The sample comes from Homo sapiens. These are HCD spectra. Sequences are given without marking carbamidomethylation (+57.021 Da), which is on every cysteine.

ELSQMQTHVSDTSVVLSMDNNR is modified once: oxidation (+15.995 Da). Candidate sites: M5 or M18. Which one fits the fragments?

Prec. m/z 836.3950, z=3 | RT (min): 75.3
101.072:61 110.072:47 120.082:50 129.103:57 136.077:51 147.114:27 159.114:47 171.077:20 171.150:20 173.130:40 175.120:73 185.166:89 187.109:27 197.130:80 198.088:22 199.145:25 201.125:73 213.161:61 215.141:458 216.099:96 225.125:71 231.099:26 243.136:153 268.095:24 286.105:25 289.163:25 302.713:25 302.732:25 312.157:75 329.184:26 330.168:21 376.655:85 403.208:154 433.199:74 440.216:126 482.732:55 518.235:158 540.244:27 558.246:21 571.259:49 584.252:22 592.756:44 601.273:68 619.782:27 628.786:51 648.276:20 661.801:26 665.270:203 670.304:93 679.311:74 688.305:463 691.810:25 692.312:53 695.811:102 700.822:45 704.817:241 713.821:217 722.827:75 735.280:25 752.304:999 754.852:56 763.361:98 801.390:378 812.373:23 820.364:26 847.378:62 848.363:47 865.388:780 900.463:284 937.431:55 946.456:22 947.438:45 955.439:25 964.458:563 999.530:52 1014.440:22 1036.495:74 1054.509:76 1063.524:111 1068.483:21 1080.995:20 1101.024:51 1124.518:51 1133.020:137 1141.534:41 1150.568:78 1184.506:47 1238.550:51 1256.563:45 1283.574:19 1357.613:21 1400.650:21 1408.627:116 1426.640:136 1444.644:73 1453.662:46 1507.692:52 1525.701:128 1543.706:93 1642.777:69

The signal assigned to y6 at 752.304, y7 at 865.388 and y8 at 964.458 is compatible with M18 and not with M5. Localized to M18: ELSQMQTHVSDTSVVLSM(+15.99)DNNR.

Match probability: 0.99
Ions assigned: immonium Q 101.07, immonium H 110.07, internal-VS-CO 159.11, internal-VV-CO 171.15, internal-LS-CO 173.13, y1 175.12, internal-VL-CO 185.17, internal-VS 187.11, internal-SQ-H2O 198.09, internal-VV 199.15, internal-LS 201.13, internal-VL 213.16, a2 215.14, internal-SQ 216.10, b2-H2O 225.13, b2 243.14, y2 289.16, b3-H2O 312.16, internal-LSQ 329.18, b3 330.17, y6++ 376.66, y3 403.21, y7++ 433.20, b4-H2O 440.22, y8++ 482.73, y4 518.24, b5-H2O 571.26, y5-CH4SO 601.27, b11-H2O++ 619.78, b11++ 628.79, y5 665.27, b12-H2O++ 670.30, b12++ 679.31, y6-CH4SO 688.31, b13-H2O++ 713.82, b13++ 722.83, y6-NH3 735.28, y6 752.30, b14-H2O++ 763.36, y7-CH4SO 801.39, y7-H2O 847.38, y7-NH3 848.36, y7 865.39, y8-CH4SO 900.46, b8-H2O 937.43, y8-NH3 947.44, b8 955.44, y8 964.46, y9-CH4SO 999.53, b9-H2O 1036.50, b9 1054.51, y9 1063.52, y19-NH3++ 1081.00, y20-CH4SO++ 1101.02, b10-NH3 1124.52, y20++ 1133.02, b10 1141.53, y10 1150.57, b11-H2O 1238.55, b11 1256.56, b12 1357.61, b13-H2O 1426.64, b13 1444.64, y13 1453.66, b14-H2O 1525.70, b14 1543.71, b15 1642.78